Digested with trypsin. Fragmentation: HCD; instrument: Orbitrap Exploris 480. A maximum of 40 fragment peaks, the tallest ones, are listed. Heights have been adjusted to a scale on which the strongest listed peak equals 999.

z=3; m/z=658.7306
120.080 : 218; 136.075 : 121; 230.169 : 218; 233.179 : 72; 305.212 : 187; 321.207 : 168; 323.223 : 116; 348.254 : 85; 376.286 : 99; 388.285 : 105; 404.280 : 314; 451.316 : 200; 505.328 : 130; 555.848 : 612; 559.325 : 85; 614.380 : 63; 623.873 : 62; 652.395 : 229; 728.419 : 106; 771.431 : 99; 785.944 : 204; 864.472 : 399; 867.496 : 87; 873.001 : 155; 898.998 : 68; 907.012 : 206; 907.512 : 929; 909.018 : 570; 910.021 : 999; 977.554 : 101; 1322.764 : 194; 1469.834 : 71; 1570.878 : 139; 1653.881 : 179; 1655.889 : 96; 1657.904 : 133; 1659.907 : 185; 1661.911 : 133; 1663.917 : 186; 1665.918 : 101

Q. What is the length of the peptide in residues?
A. It has 11 residues.

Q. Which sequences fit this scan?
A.
  (tmtpro)-VTFPDIIRNYK(tmtpro) | 0.99

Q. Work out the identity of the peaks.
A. {"555.848": "y6^2+", "864.472": "b5", "404.280": "b1", "652.395": "b3", "120.080": "immonium F", "785.944": "y10^2+", "451.316": "y1", "1322.764": "y8", "305.212": "cleaved tag", "1570.878": "y10", "505.328": "b2", "136.075": "immonium Y", "728.419": "y3", "977.554": "b6", "376.286": "a1", "867.496": "y4-NH3", "1469.834": "y9", "614.380": "y2", "623.873": "b8^2+"}

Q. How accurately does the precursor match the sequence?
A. The deviation from the calculated m/z of 658.7271 is +5.3 ppm.

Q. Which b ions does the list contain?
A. b1, b2, b3, b5, b6 and b8.